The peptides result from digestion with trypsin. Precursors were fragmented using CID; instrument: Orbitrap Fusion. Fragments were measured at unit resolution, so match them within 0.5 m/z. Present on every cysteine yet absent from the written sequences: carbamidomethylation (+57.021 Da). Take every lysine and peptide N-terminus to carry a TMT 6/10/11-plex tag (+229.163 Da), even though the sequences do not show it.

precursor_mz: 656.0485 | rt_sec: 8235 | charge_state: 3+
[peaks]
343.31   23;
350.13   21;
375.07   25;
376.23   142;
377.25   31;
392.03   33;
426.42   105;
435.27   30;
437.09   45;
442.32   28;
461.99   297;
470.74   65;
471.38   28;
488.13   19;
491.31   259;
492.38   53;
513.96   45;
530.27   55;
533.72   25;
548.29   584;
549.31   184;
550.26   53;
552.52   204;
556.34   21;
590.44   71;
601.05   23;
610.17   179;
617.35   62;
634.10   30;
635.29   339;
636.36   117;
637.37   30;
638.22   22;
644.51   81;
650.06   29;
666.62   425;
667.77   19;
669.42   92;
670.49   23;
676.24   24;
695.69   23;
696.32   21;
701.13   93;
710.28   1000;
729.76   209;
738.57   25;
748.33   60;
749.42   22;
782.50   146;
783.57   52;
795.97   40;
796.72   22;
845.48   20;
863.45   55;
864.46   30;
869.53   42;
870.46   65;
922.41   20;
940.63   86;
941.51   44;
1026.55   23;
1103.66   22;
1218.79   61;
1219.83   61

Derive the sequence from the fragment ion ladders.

The precursor has m/z 656.0485 and charge 3+, which gives a neutral mass of 1965.124 Da.

The y ladder begins at 19.018 (water plus a proton) and is read from the C-terminus:
y1 376.23: +357.21 = K(+229.16)
y2 491.31: +115.08 = D
y3 548.29: +56.98 = G
y4 635.29: +87.00 = S
y5 748.33: +113.04 = L/I
y6 863.45: +115.12 = D
y7 1026.55: +163.10 = Y
Subtract the last y ion from the whole peptide (MH+): 939.58 = residues left unassigned

b ions in order from the N-terminus, measured from a proton (1.007):
b1 343.31: +342.30 = L/I with the terminal +229.16
b2 442.32: +99.01 = V
b(n) 556.34: +114.02 = possibly N, or G + G
b(n) 669.42: +113.08 = L/I
b(n) 782.50: +113.08 = L/I
b(n) 869.53: +87.03 = S
b(n) 940.63: +71.10 = A
b(n) 1103.66: +163.03 = Y
b(n) 1218.79: +115.13 = D

Combined: LV<gap 114.02>LLSAYDLSGDK. These steps give only the mass of each gap. Read L as L or I.

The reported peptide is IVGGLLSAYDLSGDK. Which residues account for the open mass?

GG weighs 114.043, for the gap of 114.02.
Whole peptide: calculated 1965.119 Da, measured 1965.124.

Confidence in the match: 99%
Ion assignments:
  710.28 b(12)++
  548.29 y(3)
  666.62 b(11)++
  635.29 y(4)
  461.99 b(8)-H2O++
  491.31 y(2)
  552.52 b(9)++
  610.17 b(10)++
  782.50 b(6)
  376.23 y(1)
  636.36 y(4) isotope
  426.42 b(7)-H2O++
  701.13 b(12)-H2O++
  669.42 b(5)
  940.63 b(8)
  470.74 b(8)++
  617.35 y(4)-H2O
  1218.79 b(10)
  748.33 y(5)
  530.27 y(3)-H2O
  863.45 y(6)
  492.38 y(2) isotope
  783.57 b(6) isotope
  513.96 y(7)++
  941.51 b(8) isotope
  869.53 b(7)
  795.97 b(14)++
  377.25 y(1) isotope
  864.46 y(6) isotope
  435.27 b(7)++
  442.32 b(2)
  738.57 b(13)++
  343.31 b(1)
  670.49 b(5) isotope
  1026.55 y(7)
  749.42 y(5) isotope
  1103.66 b(9)
  556.34 b(4)